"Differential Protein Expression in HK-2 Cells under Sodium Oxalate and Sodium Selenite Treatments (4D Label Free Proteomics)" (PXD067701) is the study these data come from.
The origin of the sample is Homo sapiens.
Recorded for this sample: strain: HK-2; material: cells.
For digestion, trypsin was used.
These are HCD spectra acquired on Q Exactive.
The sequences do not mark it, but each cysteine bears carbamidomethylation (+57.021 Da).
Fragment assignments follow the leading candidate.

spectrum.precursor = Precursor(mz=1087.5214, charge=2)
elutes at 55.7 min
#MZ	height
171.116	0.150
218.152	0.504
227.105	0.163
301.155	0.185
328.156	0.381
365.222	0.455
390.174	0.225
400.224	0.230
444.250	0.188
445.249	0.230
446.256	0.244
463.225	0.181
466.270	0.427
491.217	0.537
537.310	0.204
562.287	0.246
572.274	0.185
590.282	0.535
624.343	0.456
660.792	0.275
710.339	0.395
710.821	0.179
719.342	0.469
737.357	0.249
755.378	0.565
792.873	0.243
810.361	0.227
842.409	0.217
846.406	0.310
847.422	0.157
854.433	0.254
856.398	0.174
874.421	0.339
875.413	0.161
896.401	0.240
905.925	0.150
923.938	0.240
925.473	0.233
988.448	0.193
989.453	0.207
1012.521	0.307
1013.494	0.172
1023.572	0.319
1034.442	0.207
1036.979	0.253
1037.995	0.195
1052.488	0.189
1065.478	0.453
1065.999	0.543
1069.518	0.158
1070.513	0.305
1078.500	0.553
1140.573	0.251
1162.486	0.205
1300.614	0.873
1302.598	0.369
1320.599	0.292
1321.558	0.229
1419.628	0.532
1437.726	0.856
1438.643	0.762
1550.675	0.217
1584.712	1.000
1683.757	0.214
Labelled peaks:
ion	m/z
y2 +AK	218.152
y3 +F	365.222
y4 +T	466.270
y5 +A	537.310
y6 +S	624.343
y7 +M	755.378
y8 +V	854.433
y9 +A	925.473
y10 +S	1012.521
y11 +Q	1140.573
y12 +C	1300.614
y13^2+ +H	719.342
y14 +F	1584.712
y14^2+	792.873
y15^2+ +V	842.409
y16^2+ +Y	923.938
y17^2+ +E	988.448
y18^2+ +P	1036.979
b3 +TPE	328.156
b4 +Y	491.217
b5 +V	590.282
b6 +F	737.357
b7 +H	874.421
b8 +C	1034.442
b9 +Q	1162.486
b11 +SA	1320.599
b11^2+	660.792
b12 +V	1419.628
b13 +M	1550.675
y11-NH3^2+	562.287
y13-H2O^2+	710.339
y13-NH3^2+	710.821
b5-H2O	572.274
b7-H2O	856.398
b14-H2O^2+	810.361
b16-H2O^2+	896.401
a2	171.116
a4	463.225
precursor-H2O^2+	1078.500
int PE	227.105
Candidate: TPEYVFHCQSAVMSATFAK (99%)
Modifications: only the fixed ones
Molecular formula: C97H144N24O29S2
Mass error: +14.3 ppm
Explained intensity: 66%
Backbone bonds with an ion: 17 of 18
Protein: Cytoplasmic dynein 1 intermediate chain 2 (DYNC1I2, Q13409)
Order not shown by the fragments: A18-K19